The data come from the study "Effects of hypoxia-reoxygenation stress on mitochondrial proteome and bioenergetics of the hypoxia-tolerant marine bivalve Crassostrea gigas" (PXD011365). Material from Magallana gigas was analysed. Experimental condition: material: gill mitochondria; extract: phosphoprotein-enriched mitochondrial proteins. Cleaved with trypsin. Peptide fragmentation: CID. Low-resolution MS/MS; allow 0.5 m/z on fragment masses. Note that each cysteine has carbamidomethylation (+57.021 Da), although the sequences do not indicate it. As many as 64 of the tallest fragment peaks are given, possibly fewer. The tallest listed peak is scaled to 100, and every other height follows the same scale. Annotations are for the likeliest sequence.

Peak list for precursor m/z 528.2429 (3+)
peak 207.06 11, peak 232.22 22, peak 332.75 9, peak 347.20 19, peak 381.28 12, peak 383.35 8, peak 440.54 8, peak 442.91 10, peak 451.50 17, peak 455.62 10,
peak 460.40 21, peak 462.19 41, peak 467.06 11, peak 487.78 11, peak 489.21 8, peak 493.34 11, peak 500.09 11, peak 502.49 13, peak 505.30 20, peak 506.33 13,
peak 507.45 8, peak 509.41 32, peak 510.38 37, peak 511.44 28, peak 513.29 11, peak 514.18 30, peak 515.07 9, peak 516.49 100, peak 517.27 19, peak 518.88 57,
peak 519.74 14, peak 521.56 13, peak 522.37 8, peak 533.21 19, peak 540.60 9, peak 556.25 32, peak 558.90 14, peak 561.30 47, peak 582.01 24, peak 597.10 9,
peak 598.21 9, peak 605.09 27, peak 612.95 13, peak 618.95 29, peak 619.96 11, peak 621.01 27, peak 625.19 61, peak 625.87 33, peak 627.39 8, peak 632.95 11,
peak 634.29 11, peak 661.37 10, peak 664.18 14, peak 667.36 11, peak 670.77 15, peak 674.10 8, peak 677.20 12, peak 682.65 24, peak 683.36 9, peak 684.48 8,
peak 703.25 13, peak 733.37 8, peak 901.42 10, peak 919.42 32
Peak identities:
| m/z | ion |
|---|---|
| 232.22 | y2 |
| 332.75 | y6^2+ |
| 347.20 | y3 |
| 383.35 | y7^2+ |
| 460.40 | b8^2+ |
| 462.19 | y4 |
| 514.18 | y9^2+ |
| 533.21 | y5 |
| 556.25 | b5 |
| 561.30 | b10^2+ |
| 618.95 | b11^2+ or y11-H2O^2+ |
| 664.18 | y6 |
| 733.37 | y13-H2O^2+ |
| 901.42 | b8-H2O |
| 919.42 | b8 |
Leading candidate: VTQNLFDTMADN[Deamidated]GR, 98%
Chemical formula: C65H103N19O25S; Calculated monoisotopic mass: 1581.7093 Da; Cleavages seen: 7 of 13; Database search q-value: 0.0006; Observed mass: 1581.707 Da